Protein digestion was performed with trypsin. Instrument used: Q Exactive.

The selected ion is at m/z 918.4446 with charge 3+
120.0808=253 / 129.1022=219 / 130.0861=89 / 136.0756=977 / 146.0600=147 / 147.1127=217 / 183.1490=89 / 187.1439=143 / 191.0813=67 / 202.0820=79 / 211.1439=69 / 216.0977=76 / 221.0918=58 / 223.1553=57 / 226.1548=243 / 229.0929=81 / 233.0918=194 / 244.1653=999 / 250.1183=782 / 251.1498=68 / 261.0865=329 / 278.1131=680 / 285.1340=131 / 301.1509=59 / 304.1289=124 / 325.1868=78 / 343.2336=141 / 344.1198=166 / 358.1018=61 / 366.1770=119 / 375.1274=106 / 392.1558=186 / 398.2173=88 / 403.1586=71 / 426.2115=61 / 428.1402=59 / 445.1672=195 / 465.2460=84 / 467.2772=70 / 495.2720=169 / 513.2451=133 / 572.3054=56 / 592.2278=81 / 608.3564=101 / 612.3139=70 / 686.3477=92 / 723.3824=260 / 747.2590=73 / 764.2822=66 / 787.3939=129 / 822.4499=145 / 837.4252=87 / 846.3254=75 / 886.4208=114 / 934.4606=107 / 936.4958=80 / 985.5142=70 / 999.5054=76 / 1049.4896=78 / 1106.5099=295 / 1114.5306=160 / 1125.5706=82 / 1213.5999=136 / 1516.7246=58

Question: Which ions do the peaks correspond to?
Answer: 120.0808 immonium F; 129.1022 y1-H2O; 130.0861 y1-NH3; 136.0756 immonium Y; 147.1127 y1; 183.1490 internal PI-CO; 211.1439 internal PI; 216.0977 internal TN; 221.0918 internal YG; 223.1553 internal HI-CO; 226.1548 y2-H2O; 229.0929 internal NN; 244.1653 y2; 250.1183 a2; 251.1498 internal HI; 261.0865 b2-NH3; 278.1131 b2; 285.1340 internal FH; 325.1868 internal NPI; 343.2336 y3; 344.1198 internal NND; 366.1770 internal HID; 375.1274 b3-NH3; 392.1558 b3; 398.2173 internal IFH; 445.1672 internal TNND; 465.2460 internal HIDV; 495.2720 internal PIFH; 513.2451 internal FHID; 572.3054 y5; 608.3564 internal PIFHI; 686.3477 y6; 723.3824 internal PIFHID; 787.3939 y7; 886.4208 b7; 934.4606 y8; 999.5054 b8; 1049.4896 y9; 1106.5099 y10; 1114.5306 b9; 1213.5999 b10; 1516.7246 b13-H2O

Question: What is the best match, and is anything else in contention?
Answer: NYNPIFHIDVYGTIGDFTNNDVPK [near certain]

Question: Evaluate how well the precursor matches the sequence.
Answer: m/z (calc) = 918.4450; error = -0.5 ppm.